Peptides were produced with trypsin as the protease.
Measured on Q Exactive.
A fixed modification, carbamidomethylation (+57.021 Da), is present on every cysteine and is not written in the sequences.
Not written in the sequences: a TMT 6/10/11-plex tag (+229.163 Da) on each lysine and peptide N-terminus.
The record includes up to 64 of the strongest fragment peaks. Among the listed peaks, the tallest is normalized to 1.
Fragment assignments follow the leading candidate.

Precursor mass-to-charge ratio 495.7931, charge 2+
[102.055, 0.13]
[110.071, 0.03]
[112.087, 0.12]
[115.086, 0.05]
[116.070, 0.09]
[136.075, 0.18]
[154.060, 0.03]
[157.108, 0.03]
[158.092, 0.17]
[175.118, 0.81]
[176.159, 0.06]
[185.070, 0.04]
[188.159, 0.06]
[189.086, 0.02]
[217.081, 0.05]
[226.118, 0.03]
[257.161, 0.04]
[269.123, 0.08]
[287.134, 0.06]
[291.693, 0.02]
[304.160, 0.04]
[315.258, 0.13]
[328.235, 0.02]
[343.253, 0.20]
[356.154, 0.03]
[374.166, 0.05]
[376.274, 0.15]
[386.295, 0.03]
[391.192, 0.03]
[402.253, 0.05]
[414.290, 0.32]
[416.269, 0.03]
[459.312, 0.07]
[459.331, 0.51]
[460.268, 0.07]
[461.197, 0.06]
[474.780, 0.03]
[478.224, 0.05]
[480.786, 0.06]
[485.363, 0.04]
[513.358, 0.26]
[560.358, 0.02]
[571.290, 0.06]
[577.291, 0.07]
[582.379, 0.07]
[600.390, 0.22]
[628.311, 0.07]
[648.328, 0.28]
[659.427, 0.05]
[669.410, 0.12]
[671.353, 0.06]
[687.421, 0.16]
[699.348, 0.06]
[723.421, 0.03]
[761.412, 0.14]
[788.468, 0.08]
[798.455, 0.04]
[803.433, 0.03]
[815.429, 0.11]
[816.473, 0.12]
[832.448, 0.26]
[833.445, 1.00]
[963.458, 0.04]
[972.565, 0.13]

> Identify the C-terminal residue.
R, that is, arginine.

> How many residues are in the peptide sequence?
The peptide is 7 residues long.

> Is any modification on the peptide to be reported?
No modifications to list.

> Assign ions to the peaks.
y1	175.118
y2	304.160
y3	391.192
y4	478.224
y5	577.291
y6	648.328
b1	343.253
b2	414.290
b3	513.358
b4	600.390
b5	687.421
y1-18	157.108
y1-17	158.092
y2-17	287.134
y3-17	374.166
y4-17	461.197
b4-18	582.379
b5-18	669.410
b6-18	798.455
a1	315.258
a2	386.295
a3	485.363
a5	659.427
internal SE-28	189.086
internal SE	217.081
immonium E	102.055
immonium R-17	112.087

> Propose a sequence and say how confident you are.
{"LAVSSER": "99%"}

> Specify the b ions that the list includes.
b1, b2, b3, b4 and b5.

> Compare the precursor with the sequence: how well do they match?
Taking 495.7927 as the calculated m/z, the error equals +0.8 ppm.

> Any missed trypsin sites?
None.

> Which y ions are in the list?
y1, y2, y3, y4, y5 and y6.